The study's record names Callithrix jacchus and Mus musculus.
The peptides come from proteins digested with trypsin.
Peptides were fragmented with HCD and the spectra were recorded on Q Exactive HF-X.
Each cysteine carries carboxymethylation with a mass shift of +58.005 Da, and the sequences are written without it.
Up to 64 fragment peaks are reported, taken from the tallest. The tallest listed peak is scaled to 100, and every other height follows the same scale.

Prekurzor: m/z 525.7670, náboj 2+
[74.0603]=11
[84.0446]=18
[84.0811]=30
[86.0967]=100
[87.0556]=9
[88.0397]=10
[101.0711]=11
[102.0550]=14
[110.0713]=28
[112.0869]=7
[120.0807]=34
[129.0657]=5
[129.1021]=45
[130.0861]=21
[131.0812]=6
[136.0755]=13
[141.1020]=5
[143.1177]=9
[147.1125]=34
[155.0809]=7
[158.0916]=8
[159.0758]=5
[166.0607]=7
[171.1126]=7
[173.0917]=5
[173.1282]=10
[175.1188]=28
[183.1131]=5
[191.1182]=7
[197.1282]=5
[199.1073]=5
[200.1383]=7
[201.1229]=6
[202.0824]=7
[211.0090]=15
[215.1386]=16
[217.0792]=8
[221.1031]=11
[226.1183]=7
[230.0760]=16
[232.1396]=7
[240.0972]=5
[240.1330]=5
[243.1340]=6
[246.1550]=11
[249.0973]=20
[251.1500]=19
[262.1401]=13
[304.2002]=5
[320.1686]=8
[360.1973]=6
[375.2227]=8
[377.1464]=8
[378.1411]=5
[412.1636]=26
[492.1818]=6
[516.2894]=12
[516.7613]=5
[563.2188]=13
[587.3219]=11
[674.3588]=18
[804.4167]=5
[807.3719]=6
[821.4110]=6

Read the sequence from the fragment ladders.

A precursor at m/z 525.7670 with charge 2+ means a neutral mass of 1049.519 Da.

For the y series, read from the C-terminus and start from water plus a proton (19.018):
y1 147.1125: +128.0947 = K
y2 262.1401: +115.0276 = D
y3 375.2227: +113.0826 = L/I
Beyond the last y ion, up to the whole peptide (MH+): 675.30 = a gap that this step does not resolve

Start at 1.007 (a proton) and follow the b series from the N-terminus:
b2 249.0973: +248.0900 = maybe M(+15.99) + T; order not shown
b3 378.1411: +129.0438 = E
b4 492.1818: +114.0407 = N
b5 563.2188: +71.0370 = A

Across the two ladders, b 563.2188 to the complement of y 375.2227: 113.09 = L/I

Reading, N- to C-terminus: [248.0900]ENALLDK (unresolved stretches are given as masses). I and L are not distinguished.

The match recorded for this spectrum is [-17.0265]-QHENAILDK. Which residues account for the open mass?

[-17.0265]-QH weighs 248.091, for the gap of 248.0900.
Its calculated mass is 1049.514 Da, and the precursor gives 1049.519.

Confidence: secure
Fragment assignments: a1 = 84.0446, imm K-NH3 = 84.0811, imm L/I = 86.0967, imm N = 87.0556, imm D = 88.0397, imm Q = 101.0711, imm E = 102.0550, imm H = 110.0713, y1-H2O = 129.1021, y1-NH3 = 130.0861, y1 = 147.1125, a2 = 221.1031, b2 = 249.0973, y2 = 262.1401, y3 = 375.2227, b3 = 378.1411, b4 = 492.1818, precursor-H2O(2+) = 516.7613, b5 = 563.2188